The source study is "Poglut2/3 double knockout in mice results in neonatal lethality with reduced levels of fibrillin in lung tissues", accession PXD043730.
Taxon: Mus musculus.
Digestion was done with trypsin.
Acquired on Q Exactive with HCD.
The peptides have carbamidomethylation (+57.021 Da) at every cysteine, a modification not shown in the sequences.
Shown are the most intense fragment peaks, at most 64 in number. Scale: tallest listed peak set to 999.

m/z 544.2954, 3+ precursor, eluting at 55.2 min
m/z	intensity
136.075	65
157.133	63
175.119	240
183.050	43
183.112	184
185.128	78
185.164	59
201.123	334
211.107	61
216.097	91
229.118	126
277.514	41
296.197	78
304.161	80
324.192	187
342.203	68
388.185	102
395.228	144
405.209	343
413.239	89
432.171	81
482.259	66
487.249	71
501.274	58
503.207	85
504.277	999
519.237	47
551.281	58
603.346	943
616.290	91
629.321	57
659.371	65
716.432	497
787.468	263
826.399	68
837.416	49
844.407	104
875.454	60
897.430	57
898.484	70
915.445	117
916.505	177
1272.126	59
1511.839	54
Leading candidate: EVLASSQEALVVTER - 0.99
Modified residues: none
Molecular formula: C69H119N19O26
Calculated monoisotopic mass: 1629.8574 Da
Explained intensity: 82%
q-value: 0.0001
Organism: Mus musculus
Interpreted peaks:
136.075	65	n/a
157.133	63	LA-CO internal
175.119	240	y1
183.050	43	n/a
183.112	184	n/a
185.128	78	LA internal
185.164	59	n/a
201.123	334	a2
211.107	61	b2-H2O
216.097	91	SQ internal
229.118	126	b2
277.514	41	n/a
296.197	78	n/a
304.161	80	y2
324.192	187	b3-H2O
342.203	68	b3
388.185	102	y3-NH3
395.228	144	b4-H2O
405.209	343	y3
413.239	89	b4
432.171	81	SSQE internal
482.259	66	b5-H2O
487.249	71	y4-NH3
501.274	58	n/a
503.207	85	n/a
504.277	999	y4
519.237	47	n/a
551.281	58	n/a
603.346	943	y5
616.290	91	n/a
629.321	57	n/a
659.371	65	n/a
716.432	497	y6
787.468	263	y7
826.399	68	b8-H2O
837.416	49	n/a
844.407	104	b8
875.454	60	n/a
897.430	57	b9-H2O
898.484	70	n/a
915.445	117	b9
916.505	177	y8
1272.126	59	n/a
1511.839	54	n/a